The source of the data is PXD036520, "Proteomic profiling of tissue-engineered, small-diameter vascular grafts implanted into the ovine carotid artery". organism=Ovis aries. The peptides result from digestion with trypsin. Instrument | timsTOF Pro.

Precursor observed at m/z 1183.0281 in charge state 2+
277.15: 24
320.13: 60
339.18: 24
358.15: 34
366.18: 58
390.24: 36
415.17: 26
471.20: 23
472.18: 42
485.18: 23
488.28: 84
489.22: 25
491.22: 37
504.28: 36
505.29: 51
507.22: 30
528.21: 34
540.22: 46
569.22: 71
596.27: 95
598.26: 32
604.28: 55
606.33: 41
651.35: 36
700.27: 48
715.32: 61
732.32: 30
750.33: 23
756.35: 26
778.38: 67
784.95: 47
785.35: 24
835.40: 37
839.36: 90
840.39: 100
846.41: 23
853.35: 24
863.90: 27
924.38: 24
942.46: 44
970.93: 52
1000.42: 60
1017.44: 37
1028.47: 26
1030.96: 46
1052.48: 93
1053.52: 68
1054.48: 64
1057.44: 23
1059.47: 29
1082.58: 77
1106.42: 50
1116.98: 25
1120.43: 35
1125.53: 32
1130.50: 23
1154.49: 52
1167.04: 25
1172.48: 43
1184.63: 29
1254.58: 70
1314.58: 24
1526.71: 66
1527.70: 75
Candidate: IYINFC[+57.0215]DMNAANVGWNGSTFA, highly likely, 90%
Molecular formula: C105H149N27O32S2
Calculated monoisotopic mass: 2364.0303 Da
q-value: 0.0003
Organism: Ovis aries
Identified fragments: {"277.15": "b2+", "390.24": "b3+", "504.28": "b4+", "596.27": "y6+", "651.35": "b5+", "839.36": "y8+", "1052.48": "y10+", "1057.44": "b8+", "1154.49": "b9-NH3+", "1526.71": "b13+", "1527.70": "b13+ iso1"}